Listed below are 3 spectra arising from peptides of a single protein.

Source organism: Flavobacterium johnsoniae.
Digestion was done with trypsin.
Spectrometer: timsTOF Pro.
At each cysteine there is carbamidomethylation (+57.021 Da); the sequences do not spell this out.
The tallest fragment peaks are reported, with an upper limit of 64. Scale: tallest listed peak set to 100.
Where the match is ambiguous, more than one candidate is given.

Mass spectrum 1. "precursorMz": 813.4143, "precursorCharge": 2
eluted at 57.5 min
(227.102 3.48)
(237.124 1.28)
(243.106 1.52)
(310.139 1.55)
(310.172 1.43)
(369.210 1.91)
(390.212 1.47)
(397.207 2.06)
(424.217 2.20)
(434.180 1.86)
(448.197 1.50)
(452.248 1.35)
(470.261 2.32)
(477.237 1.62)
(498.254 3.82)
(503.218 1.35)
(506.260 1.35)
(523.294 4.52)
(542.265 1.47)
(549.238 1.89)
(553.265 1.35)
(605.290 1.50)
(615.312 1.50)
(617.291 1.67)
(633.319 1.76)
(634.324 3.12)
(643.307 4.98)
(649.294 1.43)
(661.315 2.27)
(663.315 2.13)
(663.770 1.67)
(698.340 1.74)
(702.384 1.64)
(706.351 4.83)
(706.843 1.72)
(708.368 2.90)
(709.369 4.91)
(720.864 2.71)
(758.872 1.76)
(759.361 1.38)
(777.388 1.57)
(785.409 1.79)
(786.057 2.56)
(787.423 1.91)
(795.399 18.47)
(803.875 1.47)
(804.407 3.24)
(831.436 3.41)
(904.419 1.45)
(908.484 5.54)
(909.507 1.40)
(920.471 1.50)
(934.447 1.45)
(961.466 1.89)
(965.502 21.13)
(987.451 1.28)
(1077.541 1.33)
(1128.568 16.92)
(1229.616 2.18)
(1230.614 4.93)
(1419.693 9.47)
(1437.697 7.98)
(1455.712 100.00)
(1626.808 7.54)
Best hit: GLPETYGLSANVNYK
Posterior probability: 0.99
Fragment ions: y13 = 1455.712 | y9 = 965.502 | y7 = 795.399 | y10 = 1128.568 | y13-H2O = 1437.697 | y8 = 908.484 | b6-H2O = 643.307 | y4 = 523.294 | b5 = 498.254 | int. PE = 227.102 | b8 = 831.436 | precursor-H2O^2+ = 804.407 | y6 = 708.368 | a5 = 470.261 | b6 = 661.315 | y3 = 424.217 | y11 = 1229.616 | b4 = 397.207 | a4 = 369.210 | a6 = 633.319 | y7-H2O = 777.388 | y11^2+ = 615.312 | y2 = 310.172 | y4-NH3 = 506.260

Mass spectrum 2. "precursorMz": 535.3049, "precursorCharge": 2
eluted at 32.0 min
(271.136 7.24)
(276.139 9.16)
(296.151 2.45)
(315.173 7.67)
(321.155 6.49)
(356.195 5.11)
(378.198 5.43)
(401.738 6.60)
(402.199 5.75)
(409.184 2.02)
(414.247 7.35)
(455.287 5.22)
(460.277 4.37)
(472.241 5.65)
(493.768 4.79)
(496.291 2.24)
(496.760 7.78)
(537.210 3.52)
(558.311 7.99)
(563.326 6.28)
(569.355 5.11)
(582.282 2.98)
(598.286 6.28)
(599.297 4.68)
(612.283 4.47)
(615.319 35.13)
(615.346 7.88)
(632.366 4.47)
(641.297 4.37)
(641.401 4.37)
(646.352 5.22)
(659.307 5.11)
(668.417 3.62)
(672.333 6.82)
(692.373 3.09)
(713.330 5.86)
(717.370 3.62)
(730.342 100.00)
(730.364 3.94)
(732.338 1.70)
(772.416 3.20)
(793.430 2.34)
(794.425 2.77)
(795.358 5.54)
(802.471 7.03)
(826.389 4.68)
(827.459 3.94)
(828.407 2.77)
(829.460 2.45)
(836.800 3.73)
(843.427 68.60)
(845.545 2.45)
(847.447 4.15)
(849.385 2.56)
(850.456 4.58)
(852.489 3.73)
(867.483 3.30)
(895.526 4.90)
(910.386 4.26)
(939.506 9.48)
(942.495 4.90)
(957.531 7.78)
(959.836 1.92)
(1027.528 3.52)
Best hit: ILIDGRPSQA
Posterior probability: 0.98
Fragment ions: y7 = 730.342 | y8 = 843.427 | y6 = 615.319 | y9-NH3 = 939.506 | y5-NH3^2+ = 271.136 | y6-NH3 = 598.286 | y7-NH3 = 713.330 | y4 = 402.199 | b4 = 455.287 | y8-NH3 = 826.389 | b8 = 852.489 | b6 = 668.417

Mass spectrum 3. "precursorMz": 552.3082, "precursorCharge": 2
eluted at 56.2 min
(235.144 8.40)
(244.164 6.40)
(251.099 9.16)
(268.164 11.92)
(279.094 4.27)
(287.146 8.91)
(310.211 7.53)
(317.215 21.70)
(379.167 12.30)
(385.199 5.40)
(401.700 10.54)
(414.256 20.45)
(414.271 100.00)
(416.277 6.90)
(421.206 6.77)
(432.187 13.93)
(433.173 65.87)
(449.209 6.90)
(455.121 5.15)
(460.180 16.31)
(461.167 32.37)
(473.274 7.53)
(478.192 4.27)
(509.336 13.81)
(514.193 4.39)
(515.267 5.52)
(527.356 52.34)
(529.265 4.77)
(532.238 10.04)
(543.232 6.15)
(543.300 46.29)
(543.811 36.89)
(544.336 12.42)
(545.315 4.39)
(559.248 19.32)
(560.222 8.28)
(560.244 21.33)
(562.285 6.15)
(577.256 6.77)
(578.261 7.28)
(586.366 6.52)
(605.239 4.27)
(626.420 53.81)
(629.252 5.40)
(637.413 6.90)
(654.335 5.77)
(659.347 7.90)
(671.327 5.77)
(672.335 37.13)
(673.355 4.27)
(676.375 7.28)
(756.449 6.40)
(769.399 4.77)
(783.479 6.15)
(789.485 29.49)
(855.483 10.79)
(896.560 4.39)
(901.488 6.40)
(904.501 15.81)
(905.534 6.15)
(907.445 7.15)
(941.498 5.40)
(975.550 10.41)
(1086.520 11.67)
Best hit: QADYVLPLGK
Posterior probability: 0.99
Fragment ions: y4 = 414.271 | y6 = 626.420 | y5 = 527.356 | precursor-H2O^2+ = 543.300 | b6-H2O = 672.335 | b4-NH3 = 461.167 | y7 = 789.485 | y3 = 317.215 | b5-H2O = 559.248 | b4-H2O = 460.180 | y8 = 904.501 | int. PLG = 268.164 | y9 = 975.550 | int. VLP = 310.211 | int. YVLP = 473.274 | b5 = 577.256 | b4 = 478.192

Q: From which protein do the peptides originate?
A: Outer membrane receptor for ferrienterochelin and colicins (SAMN05444388_102341, A0A1M5J1B1).

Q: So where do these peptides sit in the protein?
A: ILIDGRPSQA (181-190), GLPETYGLSANVNYK (248-262), QADYVLPLGK (429-438).

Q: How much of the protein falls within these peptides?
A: Out of 822 residues, 35; that is 4%.